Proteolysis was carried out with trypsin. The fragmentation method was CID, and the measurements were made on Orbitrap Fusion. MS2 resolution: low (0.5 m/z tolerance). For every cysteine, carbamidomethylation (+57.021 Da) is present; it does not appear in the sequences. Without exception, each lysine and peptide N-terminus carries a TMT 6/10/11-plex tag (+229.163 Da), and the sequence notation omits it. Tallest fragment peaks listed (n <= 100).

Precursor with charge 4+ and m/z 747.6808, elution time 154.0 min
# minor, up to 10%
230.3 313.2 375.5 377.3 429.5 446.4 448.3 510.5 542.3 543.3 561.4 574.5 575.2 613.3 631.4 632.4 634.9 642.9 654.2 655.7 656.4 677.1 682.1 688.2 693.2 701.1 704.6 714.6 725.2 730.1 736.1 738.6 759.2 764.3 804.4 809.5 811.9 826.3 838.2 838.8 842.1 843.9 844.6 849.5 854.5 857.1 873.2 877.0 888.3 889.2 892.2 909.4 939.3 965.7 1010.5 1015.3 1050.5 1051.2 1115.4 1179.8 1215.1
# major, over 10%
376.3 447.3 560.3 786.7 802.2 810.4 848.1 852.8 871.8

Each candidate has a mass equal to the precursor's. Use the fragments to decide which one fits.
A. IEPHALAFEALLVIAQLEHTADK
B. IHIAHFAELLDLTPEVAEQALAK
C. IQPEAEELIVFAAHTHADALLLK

B

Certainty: 99%
Annotation: 376.3 [y1]; 377.3 [y1 isotope]; 447.3 [y2]; 448.3 [y2 isotope]; 542.3 [y3-18]; 543.3 [y3-18 isotope]; 560.3 [y3]; 561.4 [y3 isotope]; 631.4 [y4]; 632.4 [y4 isotope]; 642.9 [y10^2]; 688.2 [b10^2]; 786.7 [b19^3]; 802.2 [b12^2]; 810.4 [b20^3]; 848.1 [b21^3]; 852.8 [b13^2]; 871.8 [b22^3]; 965.7 [b15^2]; 1015.3 [b16^2]; 1115.4 [b18^2]